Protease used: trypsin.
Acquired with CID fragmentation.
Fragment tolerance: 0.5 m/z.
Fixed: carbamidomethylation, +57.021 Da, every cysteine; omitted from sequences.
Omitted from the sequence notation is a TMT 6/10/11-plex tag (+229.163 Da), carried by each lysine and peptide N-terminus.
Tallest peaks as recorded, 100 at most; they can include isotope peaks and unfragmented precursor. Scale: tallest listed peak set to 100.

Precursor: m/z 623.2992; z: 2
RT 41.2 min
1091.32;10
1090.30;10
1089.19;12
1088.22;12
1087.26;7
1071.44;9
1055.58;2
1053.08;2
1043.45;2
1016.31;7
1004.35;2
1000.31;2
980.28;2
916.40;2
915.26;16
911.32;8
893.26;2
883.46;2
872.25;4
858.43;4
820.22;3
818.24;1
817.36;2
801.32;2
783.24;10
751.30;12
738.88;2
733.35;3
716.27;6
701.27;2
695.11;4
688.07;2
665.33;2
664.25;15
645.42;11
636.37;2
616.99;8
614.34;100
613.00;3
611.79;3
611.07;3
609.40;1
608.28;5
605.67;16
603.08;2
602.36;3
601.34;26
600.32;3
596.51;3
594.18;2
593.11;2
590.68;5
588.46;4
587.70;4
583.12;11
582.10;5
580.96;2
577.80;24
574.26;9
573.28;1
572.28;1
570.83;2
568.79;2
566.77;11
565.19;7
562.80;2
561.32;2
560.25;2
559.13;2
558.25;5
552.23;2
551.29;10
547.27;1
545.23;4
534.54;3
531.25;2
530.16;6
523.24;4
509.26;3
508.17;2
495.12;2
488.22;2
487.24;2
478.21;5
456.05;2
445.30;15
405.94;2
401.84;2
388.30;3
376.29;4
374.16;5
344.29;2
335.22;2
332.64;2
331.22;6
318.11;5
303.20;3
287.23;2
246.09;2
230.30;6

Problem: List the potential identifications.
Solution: TGYLSCCR - 0.99

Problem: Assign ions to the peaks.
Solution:
303.20  a(1)
318.11  y(2)-NH3
331.22  b(1)
495.12  y(3)
523.24  a(3)
551.29  b(3)
552.23  b(3) 13C
582.10  y(4)
614.34  precursor-H2O^2+
664.25  b(4)
665.33  b(4) 13C
695.11  y(5)
733.35  b(5)-H2O
751.30  b(5)
893.26  b(6)-H2O
911.32  b(6)
915.26  y(7)
916.40  y(7) 13C
1071.44  b(7)

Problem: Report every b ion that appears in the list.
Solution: b1, b3, b4, b5, b6 and b7.